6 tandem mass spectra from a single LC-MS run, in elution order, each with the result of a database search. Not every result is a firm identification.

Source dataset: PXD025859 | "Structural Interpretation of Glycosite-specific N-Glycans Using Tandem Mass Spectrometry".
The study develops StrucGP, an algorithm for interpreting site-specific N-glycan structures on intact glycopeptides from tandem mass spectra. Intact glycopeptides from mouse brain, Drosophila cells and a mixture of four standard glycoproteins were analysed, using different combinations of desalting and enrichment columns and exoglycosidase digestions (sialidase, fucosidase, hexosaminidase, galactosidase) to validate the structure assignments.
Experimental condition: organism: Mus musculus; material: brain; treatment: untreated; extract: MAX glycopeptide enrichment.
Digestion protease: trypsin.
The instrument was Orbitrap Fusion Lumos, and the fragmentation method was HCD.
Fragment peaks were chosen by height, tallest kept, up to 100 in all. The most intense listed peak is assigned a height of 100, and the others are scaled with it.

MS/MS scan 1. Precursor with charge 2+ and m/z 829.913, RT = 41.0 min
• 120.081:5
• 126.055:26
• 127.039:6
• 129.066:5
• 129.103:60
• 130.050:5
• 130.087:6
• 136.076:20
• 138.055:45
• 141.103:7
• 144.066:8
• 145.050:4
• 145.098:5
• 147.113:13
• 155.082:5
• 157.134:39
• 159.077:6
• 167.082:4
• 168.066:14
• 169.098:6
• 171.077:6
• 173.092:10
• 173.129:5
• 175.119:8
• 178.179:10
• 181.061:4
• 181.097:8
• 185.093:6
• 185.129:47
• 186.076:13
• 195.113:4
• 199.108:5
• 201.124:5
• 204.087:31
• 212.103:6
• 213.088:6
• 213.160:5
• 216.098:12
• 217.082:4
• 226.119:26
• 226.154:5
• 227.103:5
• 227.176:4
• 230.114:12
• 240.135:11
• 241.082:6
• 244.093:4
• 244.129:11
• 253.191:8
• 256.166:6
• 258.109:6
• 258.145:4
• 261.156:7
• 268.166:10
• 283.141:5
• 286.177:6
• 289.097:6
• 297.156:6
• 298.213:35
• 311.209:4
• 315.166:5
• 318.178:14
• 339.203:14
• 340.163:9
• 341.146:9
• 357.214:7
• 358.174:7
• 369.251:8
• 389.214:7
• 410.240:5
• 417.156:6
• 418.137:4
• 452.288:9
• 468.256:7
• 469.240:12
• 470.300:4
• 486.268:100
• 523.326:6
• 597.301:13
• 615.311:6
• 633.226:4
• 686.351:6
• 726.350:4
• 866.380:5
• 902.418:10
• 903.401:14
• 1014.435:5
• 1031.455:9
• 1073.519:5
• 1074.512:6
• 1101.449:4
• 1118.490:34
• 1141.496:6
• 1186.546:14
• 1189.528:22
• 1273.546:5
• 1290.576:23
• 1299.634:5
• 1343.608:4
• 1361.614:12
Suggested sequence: ALLATASQC[+57.0215]QQ[+0.9840]PAGNK, 0.95
Modified residues: carbamidomethylation on C9 and deamidation on Q11
Source protein: Adenylyl cyclase-associated protein 1 (Cap1, P40124)
Organism: Mus musculus
Order taken from the database: A1-L2, C9-Q10
Marked peaks: 129.066 -> int AG, 129.103 -> y1-H2O, 130.087 -> y1-NH3, 141.103 -> int PA-CO, 145.098 -> int AT-CO, 147.113 -> y1, 155.082 -> int AT-H2O, 157.134 -> a2, 159.077 -> int AS, 169.098 -> int PA, 173.092 -> int AT, 185.129 -> b2, 199.108 -> int Q[+0.9840]P-CO, 216.098 -> int SQ, 226.119 -> int PAG, 227.103 -> int Q[+0.9840]P, 227.176 -> int LL, 230.114 -> int QQ[+0.9840]-CO, 244.129 -> y2-NH3, 258.109 -> int QQ[+0.9840], 261.156 -> y2, 268.166 -> int LAT-H2O, 286.177 -> int LAT, 289.097 -> int QC[+57.0215], 298.213 -> b3, 318.178 -> y3, 340.163 -> int PAGN, 357.214 -> int LATA, 369.251 -> b4, 389.214 -> y4, 417.156 -> int QC[+57.0215]Q, 418.137 -> int C[+57.0215]QQ[+0.9840], 452.288 -> b5-H2O, 469.240 -> y5-NH3, 470.300 -> b5, 486.268 -> y5, 523.326 -> b6-H2O, 615.311 -> y6, 903.401 -> y8, 1014.435 -> y9-NH3, 1031.455 -> y9, 1118.490 -> y10, 1189.528 -> y11, 1273.546 -> y12-NH3, 1290.576 -> y12, 1343.608 -> y13-H2O, 1361.614 -> y13

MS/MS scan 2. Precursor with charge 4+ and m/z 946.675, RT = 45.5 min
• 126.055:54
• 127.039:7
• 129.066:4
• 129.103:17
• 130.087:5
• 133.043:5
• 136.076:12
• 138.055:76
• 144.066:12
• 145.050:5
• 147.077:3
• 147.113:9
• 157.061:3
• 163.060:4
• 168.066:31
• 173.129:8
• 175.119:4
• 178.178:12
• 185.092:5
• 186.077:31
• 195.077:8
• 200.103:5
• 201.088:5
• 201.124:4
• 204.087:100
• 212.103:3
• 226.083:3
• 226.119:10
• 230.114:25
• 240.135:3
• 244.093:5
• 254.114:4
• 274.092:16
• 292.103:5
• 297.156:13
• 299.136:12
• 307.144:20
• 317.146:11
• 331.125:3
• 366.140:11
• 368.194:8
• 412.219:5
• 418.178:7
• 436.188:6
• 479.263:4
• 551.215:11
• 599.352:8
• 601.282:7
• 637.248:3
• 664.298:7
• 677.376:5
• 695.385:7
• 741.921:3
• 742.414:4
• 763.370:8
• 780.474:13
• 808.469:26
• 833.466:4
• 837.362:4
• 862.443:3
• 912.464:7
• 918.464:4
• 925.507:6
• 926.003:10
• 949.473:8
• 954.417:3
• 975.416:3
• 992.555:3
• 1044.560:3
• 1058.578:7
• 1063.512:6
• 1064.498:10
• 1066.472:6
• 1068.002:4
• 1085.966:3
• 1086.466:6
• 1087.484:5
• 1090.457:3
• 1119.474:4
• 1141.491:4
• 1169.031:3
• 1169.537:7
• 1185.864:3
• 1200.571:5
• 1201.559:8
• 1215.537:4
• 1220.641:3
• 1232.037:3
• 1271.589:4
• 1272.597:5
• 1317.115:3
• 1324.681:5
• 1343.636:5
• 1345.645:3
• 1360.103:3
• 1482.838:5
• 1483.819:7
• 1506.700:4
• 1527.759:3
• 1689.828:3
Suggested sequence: TQSIYDDKN[+0.9840]HRESNSNQC[+57.0215]VYAAHN[+0.9840]SVVIDEC[+57.0215]K, 0.30 or TQSIYDDKNHRESNSN[+0.9840]QC[+57.0215]VYAAHN[+0.9840]SVVIDEC[+57.0215]K, 0.25 or TQSIYDDKNHRESN[+0.9840]SNQC[+57.0215]VYAAHN[+0.9840]SVVIDEC[+57.0215]K, 0.25 or TQSIYDDKNHRESNSNQ[+0.9840]C[+57.0215]VYAAHN[+0.9840]SVVIDEC[+57.0215]K, 0.15
Same sequence; the site is what is uncertain.
Marked peaks under the best match: 129.103 -> y1-H2O, 130.087 -> y1-NH3, 133.043 -> imm. C(cam), 136.076 -> imm. Y, 147.113 -> y1, 212.103 -> b2-H2O, 230.114 -> b2, 299.136 -> b3-H2O, 307.144 -> y2, 317.146 -> b3, 331.125 -> int ESN, 412.219 -> b4-H2O, 418.178 -> y3-H2O, 436.188 -> y3, 551.215 -> y4, 601.282 -> y10++, 664.298 -> y5, 763.370 -> y6, 862.443 -> y7, 949.473 -> y8, 1064.498 -> y9, 1066.472 -> b9, 1201.559 -> y10, 1272.597 -> y11, 1343.636 -> y12, 1506.700 -> y13

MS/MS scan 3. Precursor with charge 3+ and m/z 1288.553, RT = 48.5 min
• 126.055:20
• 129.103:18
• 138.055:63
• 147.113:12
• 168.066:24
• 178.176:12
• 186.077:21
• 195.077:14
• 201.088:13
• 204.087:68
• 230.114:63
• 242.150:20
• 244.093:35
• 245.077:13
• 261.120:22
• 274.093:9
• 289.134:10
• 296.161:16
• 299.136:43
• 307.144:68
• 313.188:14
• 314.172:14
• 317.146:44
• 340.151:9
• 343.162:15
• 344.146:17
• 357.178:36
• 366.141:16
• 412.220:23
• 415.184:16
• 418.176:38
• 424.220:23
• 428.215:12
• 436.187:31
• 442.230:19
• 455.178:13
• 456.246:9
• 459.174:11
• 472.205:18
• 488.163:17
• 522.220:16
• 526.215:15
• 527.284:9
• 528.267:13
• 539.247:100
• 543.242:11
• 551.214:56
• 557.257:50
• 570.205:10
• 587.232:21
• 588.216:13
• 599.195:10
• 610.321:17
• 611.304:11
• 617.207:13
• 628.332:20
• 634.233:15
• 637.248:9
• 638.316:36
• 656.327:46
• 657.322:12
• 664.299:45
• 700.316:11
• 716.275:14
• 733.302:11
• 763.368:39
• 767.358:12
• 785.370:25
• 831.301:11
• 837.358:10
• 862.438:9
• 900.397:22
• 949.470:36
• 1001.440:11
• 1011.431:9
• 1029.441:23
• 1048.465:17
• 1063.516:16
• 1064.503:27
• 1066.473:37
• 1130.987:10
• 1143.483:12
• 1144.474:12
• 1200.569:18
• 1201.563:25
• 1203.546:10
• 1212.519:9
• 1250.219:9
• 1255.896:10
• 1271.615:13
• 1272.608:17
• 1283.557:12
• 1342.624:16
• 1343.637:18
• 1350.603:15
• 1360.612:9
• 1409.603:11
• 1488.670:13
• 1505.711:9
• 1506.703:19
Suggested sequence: TQSIYDDKN[+0.9840]HRESNS[+79.9663]NQC[+57.0215]VYAAHNSVVIDEC[+57.0215]K isolated at M+1, 0.65 or TQSIYDDKNHRESNS[+79.9663]N[+0.9840]QC[+57.0215]VYAAHNSVVIDEC[+57.0215]K isolated at M+1, 0.10 or TQSIYDDKNHRESN[+0.9840]S[+79.9663]NQC[+57.0215]VYAAHNSVVIDEC[+57.0215]K isolated at M+1, 0.05 or another sequence or form, 0.20
Marked peaks under the best match: 129.103 -> y1-H2O, 147.113 -> y1, 230.114 -> b2, 289.134 -> y2-H2O, 299.136 -> b3-H2O, 307.144 -> y2, 317.146 -> b3, 412.220 -> b4-H2O, 418.176 -> y3-H2O, 436.187 -> y3, 522.220 -> int YDDK, 551.214 -> y4, 664.299 -> y5, 763.368 -> y6, 862.438 -> y7, 949.470 -> y8, 1048.465 -> b9-H2O, 1063.516 -> y9, 1066.473 -> b9, 1144.474 -> y19++, 1200.569 -> y10, 1201.563 -> y10 13C, 1271.615 -> y11, 1272.608 -> y11 13C, 1488.670 -> b12, 1505.711 -> y13, 1506.703 -> y13 13C

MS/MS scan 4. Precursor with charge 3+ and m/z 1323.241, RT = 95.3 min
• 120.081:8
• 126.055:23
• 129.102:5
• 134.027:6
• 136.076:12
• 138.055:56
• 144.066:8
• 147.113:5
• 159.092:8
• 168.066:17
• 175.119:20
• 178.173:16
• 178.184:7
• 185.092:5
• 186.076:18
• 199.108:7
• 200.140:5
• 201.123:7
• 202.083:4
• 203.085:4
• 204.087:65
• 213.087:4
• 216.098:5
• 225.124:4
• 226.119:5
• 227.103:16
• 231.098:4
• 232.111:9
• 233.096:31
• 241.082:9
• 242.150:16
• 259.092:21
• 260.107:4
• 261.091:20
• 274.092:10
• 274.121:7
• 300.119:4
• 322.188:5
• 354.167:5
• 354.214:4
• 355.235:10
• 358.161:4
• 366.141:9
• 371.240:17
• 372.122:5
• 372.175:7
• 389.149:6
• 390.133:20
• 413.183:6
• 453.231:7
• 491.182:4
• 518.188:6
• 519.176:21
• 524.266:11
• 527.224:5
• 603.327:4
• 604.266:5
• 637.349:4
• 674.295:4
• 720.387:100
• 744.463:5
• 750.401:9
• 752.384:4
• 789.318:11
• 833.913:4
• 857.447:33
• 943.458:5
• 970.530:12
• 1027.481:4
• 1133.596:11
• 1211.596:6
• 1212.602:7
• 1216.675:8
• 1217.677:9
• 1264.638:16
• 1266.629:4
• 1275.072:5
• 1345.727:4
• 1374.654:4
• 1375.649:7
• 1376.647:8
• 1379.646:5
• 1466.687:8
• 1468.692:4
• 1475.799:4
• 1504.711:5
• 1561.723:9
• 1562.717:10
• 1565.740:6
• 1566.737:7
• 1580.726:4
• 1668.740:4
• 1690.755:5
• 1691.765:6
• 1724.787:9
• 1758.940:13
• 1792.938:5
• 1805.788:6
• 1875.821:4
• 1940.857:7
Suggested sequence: C[+57.0215]VEELPEWNFDGSSTFQSEGSNSN[+0.9840]MYLHPVAMFR isolated at M+1, 0.20 or C[+57.0215]VEELPEWNFDGSSTFQ[+0.9840]SEGSNSN[+0.9840]MYLHPVAMFR, 0.15 or C[+57.0215]VEELPEWNFDGSSTFQSEGSNSDMYLHPVAMFR isolated at M+1, 0.15 or C[+57.0215]VEELPEWN[+0.9840]FDGSSTFQSEGSNSN[+0.9840]MYLHPVAMFR, 0.10 or another sequence or form, 0.40
Marked peaks under the best match: 120.081 -> imm. F, 136.076 -> imm. Y, 159.092 -> imm. W, 175.119 -> y1, 232.111 -> a2, 260.107 -> b2, 322.188 -> y2, 354.167 -> int EEL-H2O, 358.161 -> int VEE, 372.175 -> int EEL, 389.149 -> b3, 413.183 -> int PEW, 453.231 -> y3, 518.188 -> b4, 524.266 -> y4, 527.224 -> int PEWN, 674.295 -> int PEWNF, 720.387 -> y6, 789.318 -> int PEWNFD, 857.447 -> y7, 970.530 -> y8, 1133.596 -> y9, 1264.638 -> y10, 1379.646 -> y11, 1466.687 -> y12, 1562.717 -> y13-H2O, 1580.726 -> y13, 1668.740 -> y29++, 1724.787 -> y15, 1940.857 -> y17

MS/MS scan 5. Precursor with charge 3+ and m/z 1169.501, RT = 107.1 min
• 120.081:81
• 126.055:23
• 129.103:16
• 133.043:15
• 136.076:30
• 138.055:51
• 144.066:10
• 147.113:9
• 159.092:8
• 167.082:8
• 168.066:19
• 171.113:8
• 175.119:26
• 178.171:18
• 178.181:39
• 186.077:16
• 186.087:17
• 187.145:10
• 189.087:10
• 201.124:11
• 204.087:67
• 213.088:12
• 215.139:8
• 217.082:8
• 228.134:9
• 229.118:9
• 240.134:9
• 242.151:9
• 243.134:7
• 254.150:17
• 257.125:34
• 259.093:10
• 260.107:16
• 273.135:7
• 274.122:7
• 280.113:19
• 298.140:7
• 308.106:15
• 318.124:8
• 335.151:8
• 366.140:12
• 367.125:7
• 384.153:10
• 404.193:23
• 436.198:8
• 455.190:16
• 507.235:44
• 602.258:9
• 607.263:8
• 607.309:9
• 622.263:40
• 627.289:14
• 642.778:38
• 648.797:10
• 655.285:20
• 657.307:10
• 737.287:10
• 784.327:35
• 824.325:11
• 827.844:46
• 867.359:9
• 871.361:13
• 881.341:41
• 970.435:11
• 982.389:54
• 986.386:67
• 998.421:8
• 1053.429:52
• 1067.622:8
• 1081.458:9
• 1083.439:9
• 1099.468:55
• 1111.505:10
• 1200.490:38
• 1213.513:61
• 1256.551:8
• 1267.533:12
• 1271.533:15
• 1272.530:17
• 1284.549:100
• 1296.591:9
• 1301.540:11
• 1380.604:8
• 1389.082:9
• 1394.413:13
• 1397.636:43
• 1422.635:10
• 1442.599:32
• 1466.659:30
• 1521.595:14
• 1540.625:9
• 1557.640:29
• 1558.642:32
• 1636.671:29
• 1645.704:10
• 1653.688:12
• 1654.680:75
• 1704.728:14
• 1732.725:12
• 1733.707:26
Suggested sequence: QS[+79.9663]FTGHISDINAVSFFPSGYAFATGSDDATC[+57.0215]R, 0.50 or QSFT[+79.9663]GHISDINAVSFFPSGYAFATGSDDATC[+57.0215]R, 0.30 or QSFTGHIS[+79.9663]DINAVSFFPSGYAFATGSDDATC[+57.0215]R, 0.05 or another sequence or form, 0.15
Same sequence; the site is what is uncertain.
Source protein: Guanine nucleotide-binding protein subunit beta-4 (Gnb4, P29387)
Organism: Mus musculus
Marked peaks under the best match: 120.081 -> imm. F, 133.043 -> imm. C(cam), 136.076 -> imm. Y, 175.119 -> y1, 318.124 -> y2-NH3, 335.151 -> y2, 436.198 -> y3, 507.235 -> y4, 622.263 -> y5, 737.287 -> y6, 824.325 -> y7, 881.341 -> y8, 982.389 -> y9, 1053.429 -> y10, 1200.490 -> y11, 1271.533 -> y12, 1272.530 -> y12 13C

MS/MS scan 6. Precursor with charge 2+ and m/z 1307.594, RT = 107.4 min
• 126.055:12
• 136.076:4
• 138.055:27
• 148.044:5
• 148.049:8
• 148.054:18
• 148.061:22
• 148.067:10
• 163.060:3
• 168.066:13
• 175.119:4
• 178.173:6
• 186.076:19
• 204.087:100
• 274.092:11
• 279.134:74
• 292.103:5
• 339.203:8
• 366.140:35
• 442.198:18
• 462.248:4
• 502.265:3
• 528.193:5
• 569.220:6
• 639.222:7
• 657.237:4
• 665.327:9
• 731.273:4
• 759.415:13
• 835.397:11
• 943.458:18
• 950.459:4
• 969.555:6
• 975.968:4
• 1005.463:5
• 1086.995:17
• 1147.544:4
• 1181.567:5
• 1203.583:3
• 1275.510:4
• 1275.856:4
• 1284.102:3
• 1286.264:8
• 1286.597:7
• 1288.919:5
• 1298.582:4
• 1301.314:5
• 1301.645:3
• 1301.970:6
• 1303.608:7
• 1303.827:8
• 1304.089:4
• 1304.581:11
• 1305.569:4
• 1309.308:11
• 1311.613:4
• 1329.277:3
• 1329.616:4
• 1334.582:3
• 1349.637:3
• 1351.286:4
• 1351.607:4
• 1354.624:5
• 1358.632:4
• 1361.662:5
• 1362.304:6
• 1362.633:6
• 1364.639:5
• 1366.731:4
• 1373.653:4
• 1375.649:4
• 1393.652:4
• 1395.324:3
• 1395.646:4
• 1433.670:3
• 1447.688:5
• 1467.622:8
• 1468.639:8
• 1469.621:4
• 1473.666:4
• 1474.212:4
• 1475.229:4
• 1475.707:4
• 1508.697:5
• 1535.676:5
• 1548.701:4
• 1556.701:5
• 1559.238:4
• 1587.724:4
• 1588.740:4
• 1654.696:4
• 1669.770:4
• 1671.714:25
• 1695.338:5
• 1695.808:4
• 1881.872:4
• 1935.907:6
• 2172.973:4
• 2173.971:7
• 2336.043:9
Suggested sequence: VGNIEYFGM[+15.9949]GGYYGFPLQYYPY, 0.90
Modified residues: oxidation on M9
Source protein: Sodium/potassium-transporting ATPase subunit beta-1 (Atp1b1, P14094)
Organism: Mus musculus
Order taken from the database: V1-M9, G14-F15, P16-L17, Q18-Y19, P21-Y22
Marked peaks: 136.076 -> imm. Y, 279.134 -> y2, 339.203 -> int PLQ, 442.198 -> y3, 502.265 -> int PLQY, 665.327 -> int PLQYY, 943.458 -> y7, 1147.544 -> y9, 1298.582 -> prec-H2O++, 1304.581 -> b12, 1467.622 -> b13, 1473.666 -> y11, 1587.724 -> y13, 1588.740 -> y13 13C, 1654.696 -> b15-NH3, 1671.714 -> b15, 1881.872 -> b17, 2172.973 -> b19, 2173.971 -> b19 13C, 2336.043 -> b20